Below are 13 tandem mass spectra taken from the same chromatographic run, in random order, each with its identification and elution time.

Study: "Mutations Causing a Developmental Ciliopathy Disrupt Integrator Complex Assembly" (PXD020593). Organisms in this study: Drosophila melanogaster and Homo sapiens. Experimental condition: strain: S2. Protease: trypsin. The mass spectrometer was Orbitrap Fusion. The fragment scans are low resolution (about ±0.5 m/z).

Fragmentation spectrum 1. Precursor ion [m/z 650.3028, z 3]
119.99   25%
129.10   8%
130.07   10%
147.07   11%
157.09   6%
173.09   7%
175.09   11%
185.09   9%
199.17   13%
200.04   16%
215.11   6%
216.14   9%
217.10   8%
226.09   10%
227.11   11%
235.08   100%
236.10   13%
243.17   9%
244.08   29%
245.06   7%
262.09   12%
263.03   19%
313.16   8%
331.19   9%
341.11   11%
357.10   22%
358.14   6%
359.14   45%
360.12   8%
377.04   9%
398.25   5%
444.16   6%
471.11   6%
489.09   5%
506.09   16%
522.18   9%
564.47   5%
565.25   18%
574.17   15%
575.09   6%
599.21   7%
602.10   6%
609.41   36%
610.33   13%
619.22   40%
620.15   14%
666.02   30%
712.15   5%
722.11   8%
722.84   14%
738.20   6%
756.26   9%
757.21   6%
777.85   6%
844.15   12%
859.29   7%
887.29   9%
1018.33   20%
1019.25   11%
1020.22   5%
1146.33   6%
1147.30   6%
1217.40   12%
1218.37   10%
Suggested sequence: DFNELIAQMMHPYPDK (0.99)
Fragment ions: y1 = 147.07; y2 = 262.09; y3 = 359.14; y4 = 522.18; y6 = 756.26; y7 = 887.29; y8 = 1018.33; y9 = 1146.33; y9++ = 574.17; y10 = 1217.40; y10++ = 609.41; y12++ = 722.84; b2 = 263.03; b3 = 377.04; b4 = 506.09; y1-H2O = 129.10; y1-NH3 = 130.07; y2-H2O = 244.08; y3-H2O = 341.11; y6-H2O = 738.20; y13-H2O++ = 777.85; b4-NH3 = 489.09; a2 = 235.08; y5 or b5 = 619.22; y11++ or b11++ = 666.02; y14++ or b14++ = 844.15; F immonium = 119.99; y3 M+1 = 360.12; y8 M+1 = 1019.25; y10 M+1 = 1218.37
Eluted at 34.3 min

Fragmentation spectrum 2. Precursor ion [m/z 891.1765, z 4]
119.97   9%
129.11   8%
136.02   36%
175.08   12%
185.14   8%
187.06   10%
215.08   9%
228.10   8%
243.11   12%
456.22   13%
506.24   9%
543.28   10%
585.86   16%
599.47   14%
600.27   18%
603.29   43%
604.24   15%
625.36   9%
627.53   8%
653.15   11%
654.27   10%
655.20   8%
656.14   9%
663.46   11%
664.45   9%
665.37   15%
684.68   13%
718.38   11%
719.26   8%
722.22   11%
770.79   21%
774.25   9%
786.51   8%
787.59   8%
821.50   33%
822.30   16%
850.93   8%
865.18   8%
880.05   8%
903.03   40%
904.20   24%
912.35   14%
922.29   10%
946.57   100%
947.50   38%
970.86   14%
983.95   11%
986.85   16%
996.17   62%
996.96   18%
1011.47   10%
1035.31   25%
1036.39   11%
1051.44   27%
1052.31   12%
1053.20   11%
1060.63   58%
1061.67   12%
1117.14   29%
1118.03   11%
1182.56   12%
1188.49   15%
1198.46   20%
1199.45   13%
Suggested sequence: LADDTHPATLYMLEVSYTSQHHFWDFPALR (0.99)
Fragment ions: y1 = 175.08; y4 = 456.22; y5 = 603.29; y6 = 718.38; y8 = 1051.44; y9 = 1188.49; y10++ = 663.46; y12++ = 770.79; y13++ = 821.50; y14++ = 903.03; y15++ = 946.57; y16++ = 996.17; y17++ = 1060.63; y18++ = 1117.14; y19++ = 1182.56; b2 = 185.14; b6 = 653.15; b9 = 922.29; b11 = 1198.46; b12++ = 665.37; b14++ = 786.51; b18++ = 1011.47; a7 or b13++ = 722.22; F immonium = 119.97; Y immonium = 136.02; y5 M+1 = 604.24; y8 M+1 = 1052.31; b11 M+1 = 1199.45
Eluted at 32.6 min

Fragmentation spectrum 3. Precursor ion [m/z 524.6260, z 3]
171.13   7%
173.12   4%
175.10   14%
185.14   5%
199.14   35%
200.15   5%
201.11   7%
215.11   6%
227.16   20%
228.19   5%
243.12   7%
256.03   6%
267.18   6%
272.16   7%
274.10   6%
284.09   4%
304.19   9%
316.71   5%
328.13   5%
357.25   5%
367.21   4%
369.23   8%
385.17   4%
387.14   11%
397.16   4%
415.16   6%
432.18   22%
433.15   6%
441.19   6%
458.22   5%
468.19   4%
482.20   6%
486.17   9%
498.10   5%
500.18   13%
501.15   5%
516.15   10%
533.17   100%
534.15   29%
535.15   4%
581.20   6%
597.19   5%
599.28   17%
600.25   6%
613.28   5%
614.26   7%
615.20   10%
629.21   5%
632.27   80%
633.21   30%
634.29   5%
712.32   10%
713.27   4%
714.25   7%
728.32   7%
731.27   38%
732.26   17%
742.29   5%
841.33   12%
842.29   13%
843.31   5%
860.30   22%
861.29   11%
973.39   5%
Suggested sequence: LLVDSALEVVTQER (0.99)
Fragment ions: y1 = 175.10; y2 = 304.19; y3 = 432.18; y4 = 533.17; y5 = 632.27; y6 = 731.27; y7 = 860.30; y8 = 973.39; b2 = 227.16; b4 = 441.19; b6 = 599.28; b7 = 712.32; b8 = 841.33; y3-NH3 = 415.16; y4-NH3 = 516.15; y5-H2O = 614.26; a2 = 199.14; a5 = 500.18; y5-NH3 or y11-NH3++ = 615.20; y3 M+1 = 433.15; y4 M+1 = 534.15; b6 M+1 = 600.25; y5 M+1 = 633.21; y6 M+1 = 732.26; y7 M+1 = 861.29
Eluted at 30.4 min

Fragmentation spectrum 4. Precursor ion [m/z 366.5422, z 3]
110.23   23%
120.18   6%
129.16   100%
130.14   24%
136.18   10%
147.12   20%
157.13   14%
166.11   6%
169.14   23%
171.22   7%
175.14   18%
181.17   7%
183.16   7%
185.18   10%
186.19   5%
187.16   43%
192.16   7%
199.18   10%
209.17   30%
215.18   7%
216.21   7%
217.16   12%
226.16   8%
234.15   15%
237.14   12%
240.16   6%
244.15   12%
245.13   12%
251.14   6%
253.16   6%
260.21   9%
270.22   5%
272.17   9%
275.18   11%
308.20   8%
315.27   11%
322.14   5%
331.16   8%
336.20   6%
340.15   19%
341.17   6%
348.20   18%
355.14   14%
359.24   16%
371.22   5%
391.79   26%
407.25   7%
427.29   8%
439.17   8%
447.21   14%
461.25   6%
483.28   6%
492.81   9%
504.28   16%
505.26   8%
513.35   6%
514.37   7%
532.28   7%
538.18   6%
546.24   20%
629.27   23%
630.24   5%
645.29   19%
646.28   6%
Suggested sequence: IMAHVVVNSK (0.99)
Fragment ions: y1 = 147.12; y2 = 234.15; y3 = 348.20; y4 = 447.21; y5 = 546.24; y7++ = 391.79; y8++ = 427.29; y9++ = 492.81; y1-H2O = 129.16; y2-H2O = 216.21; y3-NH3 = 331.16; a2 or y2-NH3 = 217.16
Eluted at 12.2 min

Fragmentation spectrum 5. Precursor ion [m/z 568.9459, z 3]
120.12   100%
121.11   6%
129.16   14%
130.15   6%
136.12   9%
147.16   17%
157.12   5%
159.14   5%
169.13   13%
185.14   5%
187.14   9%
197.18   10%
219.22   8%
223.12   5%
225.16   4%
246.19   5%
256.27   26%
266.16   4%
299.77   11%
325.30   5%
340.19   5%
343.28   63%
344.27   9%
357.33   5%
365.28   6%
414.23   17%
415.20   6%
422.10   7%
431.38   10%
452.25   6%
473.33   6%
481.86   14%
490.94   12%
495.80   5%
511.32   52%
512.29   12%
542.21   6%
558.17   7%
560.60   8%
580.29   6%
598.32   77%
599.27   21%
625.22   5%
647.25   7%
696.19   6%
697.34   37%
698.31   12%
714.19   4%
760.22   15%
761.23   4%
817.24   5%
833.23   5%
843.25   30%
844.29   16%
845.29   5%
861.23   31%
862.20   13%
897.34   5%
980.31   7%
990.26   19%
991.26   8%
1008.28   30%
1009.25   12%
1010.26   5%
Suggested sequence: FASHDSDTFVSPAPVK (0.99)
Fragment ions: y1 = 147.16; y2 = 246.19; y3 = 343.28; y4 = 414.23; y5 = 511.32; y5++ = 256.27; y6 = 598.32; y6++ = 299.77; y7 = 697.34; y9++ = 473.33; b2 = 219.22; b5 = 558.17; b7 = 760.22; b8 = 861.23; b8++ = 431.38; b9 = 1008.28; y1-H2O = 129.16; y6-H2O = 580.29; b8-H2O = 843.25; b9-H2O = 990.26; F immonium = 120.12; y4 M+1 = 415.20; y5 M+1 = 512.29; y6 M+1 = 599.27; y7 M+1 = 698.31; b7 M+1 = 761.23; b8-H2O M+1 = 844.29; b8 M+1 = 862.20; b9-H2O M+1 = 991.26; b9 M+1 = 1009.25
Eluted at 17.3 min

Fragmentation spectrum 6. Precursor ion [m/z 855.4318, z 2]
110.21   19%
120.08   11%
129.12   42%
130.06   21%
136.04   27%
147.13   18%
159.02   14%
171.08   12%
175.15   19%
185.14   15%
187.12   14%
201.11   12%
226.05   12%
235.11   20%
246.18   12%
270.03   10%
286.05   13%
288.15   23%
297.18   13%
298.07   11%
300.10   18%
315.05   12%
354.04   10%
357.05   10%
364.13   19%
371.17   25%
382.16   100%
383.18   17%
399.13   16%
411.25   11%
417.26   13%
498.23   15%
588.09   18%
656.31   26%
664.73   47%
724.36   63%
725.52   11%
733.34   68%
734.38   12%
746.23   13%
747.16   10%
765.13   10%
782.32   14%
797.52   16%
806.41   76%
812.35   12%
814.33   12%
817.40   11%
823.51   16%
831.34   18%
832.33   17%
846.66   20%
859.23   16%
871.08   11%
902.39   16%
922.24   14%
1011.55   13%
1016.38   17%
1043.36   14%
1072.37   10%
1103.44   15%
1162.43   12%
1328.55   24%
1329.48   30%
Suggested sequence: IMHPQEDLSLEELR (0.99)
Fragment ions: y1 = 175.15; y2 = 288.15; y3 = 417.26; y6 = 746.23; y7 = 859.23; y9 = 1103.44; y11 = 1328.55; y11++ = 664.73; y12++ = 733.34; b3 = 382.16; y3-H2O = 399.13; y12-H2O++ = 724.36; b3-H2O = 364.13; a3 = 354.04; precursor-H2O++ = 846.66; H immonium = 110.21; b3 M+1 = 383.18
Eluted at 21.8 min

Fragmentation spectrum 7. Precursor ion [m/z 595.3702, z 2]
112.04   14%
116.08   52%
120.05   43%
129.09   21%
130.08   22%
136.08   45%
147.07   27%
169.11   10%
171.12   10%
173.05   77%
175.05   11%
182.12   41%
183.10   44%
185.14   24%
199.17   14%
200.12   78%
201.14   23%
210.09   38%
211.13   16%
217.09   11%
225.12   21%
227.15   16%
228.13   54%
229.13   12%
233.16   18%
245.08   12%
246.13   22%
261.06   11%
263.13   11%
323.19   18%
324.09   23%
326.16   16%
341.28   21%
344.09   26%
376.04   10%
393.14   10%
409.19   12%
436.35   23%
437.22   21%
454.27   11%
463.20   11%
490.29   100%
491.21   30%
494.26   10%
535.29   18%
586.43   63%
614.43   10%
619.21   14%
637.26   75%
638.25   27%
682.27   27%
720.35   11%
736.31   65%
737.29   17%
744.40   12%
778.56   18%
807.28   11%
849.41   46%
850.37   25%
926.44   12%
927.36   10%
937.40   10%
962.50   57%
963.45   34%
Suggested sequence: QVILVFPFVK (0.99)
Fragment ions: y1 = 147.07; y2 = 246.13; y3 = 393.14; y4 = 490.29; y5 = 637.26; y6 = 736.31; y7 = 849.41; y8 = 962.50; b2 = 228.13; b4 = 454.27; y1-H2O = 129.09; b2-H2O = 210.09; b3-H2O = 323.19; b3-NH3 = 324.09; b5-H2O = 535.29; b6-H2O = 682.27; b8-H2O = 926.44; a2 = 200.12; precursor-H2O++ = 586.43; F immonium = 120.05; y4 M+1 = 491.21; y5 M+1 = 638.25; y6 M+1 = 737.29; y7 M+1 = 850.37; y8 M+1 = 963.45
Eluted at 32.9 min

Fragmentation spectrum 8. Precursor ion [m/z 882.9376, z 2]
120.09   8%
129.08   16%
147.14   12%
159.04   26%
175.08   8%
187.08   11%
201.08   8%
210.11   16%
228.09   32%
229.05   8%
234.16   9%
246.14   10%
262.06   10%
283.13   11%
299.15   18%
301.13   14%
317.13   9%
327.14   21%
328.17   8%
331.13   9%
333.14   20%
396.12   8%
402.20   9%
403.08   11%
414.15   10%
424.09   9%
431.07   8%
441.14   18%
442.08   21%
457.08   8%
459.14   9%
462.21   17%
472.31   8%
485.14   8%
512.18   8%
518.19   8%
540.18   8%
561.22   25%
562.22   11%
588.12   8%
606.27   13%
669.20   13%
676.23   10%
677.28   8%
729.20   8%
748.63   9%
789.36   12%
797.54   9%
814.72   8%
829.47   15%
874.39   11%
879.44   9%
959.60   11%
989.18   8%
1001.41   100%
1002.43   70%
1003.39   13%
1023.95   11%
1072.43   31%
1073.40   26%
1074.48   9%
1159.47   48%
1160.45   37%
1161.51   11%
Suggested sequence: ASSVNFSAPDLDVESVK (0.98)
Fragment ions: y1 = 147.14; y2 = 246.14; y3 = 333.14; y4 = 462.21; y5 = 561.22; y7 = 789.36; y9 = 1001.41; y10 = 1072.43; y11 = 1159.47; b2 = 159.04; b5 = 459.14; b6 = 606.27; y1-H2O = 129.08; b4-H2O = 327.14; b5-H2O = 441.14; b5-NH3 = 442.08; b6-H2O = 588.12; a4 = 317.13; a5 = 431.07; y2-H2O or b3-H2O = 228.09; b7-NH3 or y6 = 676.23; F immonium = 120.09; y5 M+1 = 562.22; y9 M+1 = 1002.43; y10 M+1 = 1073.40; y11 M+1 = 1160.45
Eluted at 25.3 min

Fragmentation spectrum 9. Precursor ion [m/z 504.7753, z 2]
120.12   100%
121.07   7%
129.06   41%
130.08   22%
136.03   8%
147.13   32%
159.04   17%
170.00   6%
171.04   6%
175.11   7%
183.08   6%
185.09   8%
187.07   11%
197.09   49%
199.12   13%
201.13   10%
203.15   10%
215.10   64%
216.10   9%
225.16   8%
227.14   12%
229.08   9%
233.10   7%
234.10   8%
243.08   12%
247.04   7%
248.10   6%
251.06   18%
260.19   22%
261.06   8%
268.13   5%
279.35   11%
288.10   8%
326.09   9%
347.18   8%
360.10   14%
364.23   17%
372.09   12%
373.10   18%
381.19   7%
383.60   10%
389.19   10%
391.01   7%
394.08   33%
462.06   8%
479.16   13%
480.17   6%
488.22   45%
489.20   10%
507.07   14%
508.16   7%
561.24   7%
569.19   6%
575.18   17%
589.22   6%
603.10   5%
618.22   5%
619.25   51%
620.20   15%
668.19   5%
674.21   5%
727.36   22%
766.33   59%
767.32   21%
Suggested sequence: EIFMDIIK (0.99)
Fragment ions: y1 = 147.13; y2 = 260.19; y4 = 488.22; y5 = 619.25; y6 = 766.33; y6++ = 383.60; b2 = 243.08; y1-H2O = 129.06; b3-H2O = 372.09; b5-H2O = 618.22; a2 = 215.10; y3 or b3-NH3 = 373.10; F immonium = 120.12; y4 M+1 = 489.20; y5 M+1 = 620.20; y6 M+1 = 767.32
Eluted at 27.9 min

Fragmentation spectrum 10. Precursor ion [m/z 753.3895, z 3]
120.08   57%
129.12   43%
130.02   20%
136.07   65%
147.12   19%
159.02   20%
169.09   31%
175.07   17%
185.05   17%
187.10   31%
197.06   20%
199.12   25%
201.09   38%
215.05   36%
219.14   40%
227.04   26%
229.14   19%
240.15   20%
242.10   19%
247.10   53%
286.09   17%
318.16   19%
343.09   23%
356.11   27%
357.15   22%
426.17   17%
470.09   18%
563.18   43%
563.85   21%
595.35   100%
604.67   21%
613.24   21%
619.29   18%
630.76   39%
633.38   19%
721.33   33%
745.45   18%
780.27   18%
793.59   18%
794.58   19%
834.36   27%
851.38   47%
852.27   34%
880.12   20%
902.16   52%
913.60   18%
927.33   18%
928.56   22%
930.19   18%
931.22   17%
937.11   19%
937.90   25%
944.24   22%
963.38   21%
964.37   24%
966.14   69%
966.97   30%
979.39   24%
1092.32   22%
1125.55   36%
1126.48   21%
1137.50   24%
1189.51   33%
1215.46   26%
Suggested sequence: VDIGATDTASISYLAFEAASKK (0.99)
Fragment ions: y1 = 147.12; y6 = 633.38; y7 = 780.27; y8 = 851.38; y9 = 964.37; y17++ = 902.16; y18++ = 937.90; y19++ = 966.14; b2 = 215.05; b18++ = 913.60; y1-H2O = 129.12; y8-NH3 = 834.36; b2-H2O = 197.06; a2 = 187.10; F immonium = 120.08; Y immonium = 136.07
Eluted at 58.3 min

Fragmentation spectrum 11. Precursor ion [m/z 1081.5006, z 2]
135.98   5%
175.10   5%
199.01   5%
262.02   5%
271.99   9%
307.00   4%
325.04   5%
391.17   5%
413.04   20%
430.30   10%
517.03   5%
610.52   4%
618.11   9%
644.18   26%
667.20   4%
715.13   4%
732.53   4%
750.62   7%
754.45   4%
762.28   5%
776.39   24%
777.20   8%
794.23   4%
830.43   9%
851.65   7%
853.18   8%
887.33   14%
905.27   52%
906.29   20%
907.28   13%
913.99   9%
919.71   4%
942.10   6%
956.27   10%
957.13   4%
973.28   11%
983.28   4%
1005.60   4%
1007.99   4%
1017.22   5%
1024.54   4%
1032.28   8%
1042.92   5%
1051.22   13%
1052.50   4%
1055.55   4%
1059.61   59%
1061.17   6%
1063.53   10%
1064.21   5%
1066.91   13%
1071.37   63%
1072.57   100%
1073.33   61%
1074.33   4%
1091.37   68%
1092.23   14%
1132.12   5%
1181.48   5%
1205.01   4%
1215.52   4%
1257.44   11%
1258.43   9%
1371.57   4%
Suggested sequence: RDVSGEALQDADEASSTPTGR (0.99)
Fragment ions: y1 = 175.10; y6 = 618.11; y8 = 776.39; y9 = 905.27; y11 = 1091.37; y17++ = 853.18; b2 = 271.99; b6 = 644.18; b7 = 715.13; b9 = 956.27; b10 = 1071.37; b12 = 1257.44; y4-NH3 = 413.04; y9-H2O = 887.33; y4 or a4 = 430.30; precursor-H2O++ = 1072.57; y8 M+1 = 777.20; y9 M+1 = 906.29; b9 M+1 = 957.13; y11 M+1 = 1092.23; b12 M+1 = 1258.43
Eluted at 16.2 min

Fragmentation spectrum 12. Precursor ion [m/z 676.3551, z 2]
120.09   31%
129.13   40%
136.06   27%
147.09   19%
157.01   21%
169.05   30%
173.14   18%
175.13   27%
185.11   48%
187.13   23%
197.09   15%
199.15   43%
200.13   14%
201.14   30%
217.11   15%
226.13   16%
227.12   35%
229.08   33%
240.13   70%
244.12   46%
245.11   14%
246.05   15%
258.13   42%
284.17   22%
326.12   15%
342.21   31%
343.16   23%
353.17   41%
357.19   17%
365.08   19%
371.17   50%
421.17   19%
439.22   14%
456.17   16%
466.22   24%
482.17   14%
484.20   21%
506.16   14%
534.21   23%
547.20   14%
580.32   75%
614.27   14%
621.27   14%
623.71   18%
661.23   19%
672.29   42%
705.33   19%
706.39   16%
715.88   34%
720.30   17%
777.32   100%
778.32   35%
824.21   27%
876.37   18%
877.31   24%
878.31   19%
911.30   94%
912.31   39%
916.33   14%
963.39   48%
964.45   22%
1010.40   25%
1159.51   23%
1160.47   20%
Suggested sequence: LDLVSYNMLQR (0.99)
Fragment ions: y1 = 175.13; y4 = 547.20; y5 = 661.23; y7 = 911.30; y7++ = 456.17; y8 = 1010.40; b2 = 229.08; b3 = 342.21; y1-H2O = 157.01; b10-H2O = 1159.51; a2 = 201.14; Y immonium = 136.06; y7 M+1 = 912.31; b10-H2O M+1 = 1160.47
Eluted at 27.0 min

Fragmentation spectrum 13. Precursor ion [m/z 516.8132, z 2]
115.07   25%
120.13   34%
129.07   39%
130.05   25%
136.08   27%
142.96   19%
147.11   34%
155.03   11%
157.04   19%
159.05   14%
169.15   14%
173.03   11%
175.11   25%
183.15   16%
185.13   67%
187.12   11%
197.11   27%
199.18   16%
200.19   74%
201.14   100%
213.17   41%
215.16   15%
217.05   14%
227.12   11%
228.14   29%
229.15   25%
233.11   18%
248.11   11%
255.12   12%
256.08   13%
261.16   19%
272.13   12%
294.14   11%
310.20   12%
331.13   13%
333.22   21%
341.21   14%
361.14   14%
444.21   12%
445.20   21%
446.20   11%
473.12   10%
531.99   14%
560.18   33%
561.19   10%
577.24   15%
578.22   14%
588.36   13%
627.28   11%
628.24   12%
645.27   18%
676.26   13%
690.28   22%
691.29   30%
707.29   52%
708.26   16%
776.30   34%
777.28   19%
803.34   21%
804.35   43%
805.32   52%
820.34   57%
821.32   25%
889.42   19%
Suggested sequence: IVIFSALNR (0.99)
Fragment ions: y1 = 175.11; y5 = 560.18; y6 = 707.29; y7 = 820.34; b2 = 213.17; y1-H2O = 157.04; y6-NH3 = 690.28; y7-NH3 = 803.34; a2 = 185.13; y4 or b4 = 473.12; F immonium = 120.13; y5 M+1 = 561.19; y6 M+1 = 708.26; y7 M+1 = 821.32
Eluted at 25.0 min